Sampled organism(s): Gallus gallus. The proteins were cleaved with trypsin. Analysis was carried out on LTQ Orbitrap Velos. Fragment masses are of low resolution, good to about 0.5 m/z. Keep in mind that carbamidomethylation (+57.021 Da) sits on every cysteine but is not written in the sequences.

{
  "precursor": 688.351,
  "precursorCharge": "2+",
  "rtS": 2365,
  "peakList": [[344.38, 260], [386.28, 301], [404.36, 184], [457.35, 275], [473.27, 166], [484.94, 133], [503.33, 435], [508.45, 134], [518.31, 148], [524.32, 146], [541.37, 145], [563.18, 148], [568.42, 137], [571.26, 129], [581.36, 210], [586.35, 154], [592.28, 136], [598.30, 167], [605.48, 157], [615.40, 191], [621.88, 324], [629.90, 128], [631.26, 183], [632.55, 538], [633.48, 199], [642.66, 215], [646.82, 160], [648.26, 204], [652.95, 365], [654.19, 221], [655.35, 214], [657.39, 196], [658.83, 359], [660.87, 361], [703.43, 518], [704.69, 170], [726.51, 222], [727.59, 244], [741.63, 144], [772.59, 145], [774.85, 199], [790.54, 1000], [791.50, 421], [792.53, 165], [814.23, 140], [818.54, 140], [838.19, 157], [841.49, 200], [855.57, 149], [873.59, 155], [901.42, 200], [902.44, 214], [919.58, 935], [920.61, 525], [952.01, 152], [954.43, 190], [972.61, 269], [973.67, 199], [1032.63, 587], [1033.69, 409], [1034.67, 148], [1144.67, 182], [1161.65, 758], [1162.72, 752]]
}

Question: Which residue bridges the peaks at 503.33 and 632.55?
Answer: That is a gap of 129.22, so it matches glutamate (E) (residue mass 129.04).

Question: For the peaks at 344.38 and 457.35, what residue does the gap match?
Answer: The match is leucine or isoleucine (L/I): gap 112.97, residue mass 113.08.

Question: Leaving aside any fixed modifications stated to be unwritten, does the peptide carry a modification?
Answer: No, nothing to report.

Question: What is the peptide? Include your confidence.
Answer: TIEIESAEVEQK - 99%

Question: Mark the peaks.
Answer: 344.38 [b3+], 404.36 [y3+], 457.35 [b4+], 503.33 [y4+], 568.42 [b5-H2O+], 581.36 [y10++], 586.35 [b5+], 615.40 [y5-NH3+], 632.55 [y5+], 633.48 [y5+ M+1], 703.43 [y6+], 726.51 [b7-H2O+], 790.54 [y7+], 791.50 [y7+ M+1], 855.57 [b8-H2O+], 873.59 [b8+], 919.58 [y8+], 920.61 [y8+ M+1], 972.61 [b9+], 973.67 [b9+ M+1], 1032.63 [y9+], 1033.69 [y9+ M+1], 1144.67 [y10-NH3+], 1161.65 [y10+]

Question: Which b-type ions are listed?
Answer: b3, b4, b5, b8 and b9.

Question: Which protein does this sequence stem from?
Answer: Dynein axonemal heavy chain 12 (DNAH12, A0A8V1ACC8), residues 2570 to 2581.

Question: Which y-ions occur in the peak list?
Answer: y3, y4, y5, y6, y7, y8, y9 and y10.

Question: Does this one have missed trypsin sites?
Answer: No site was missed.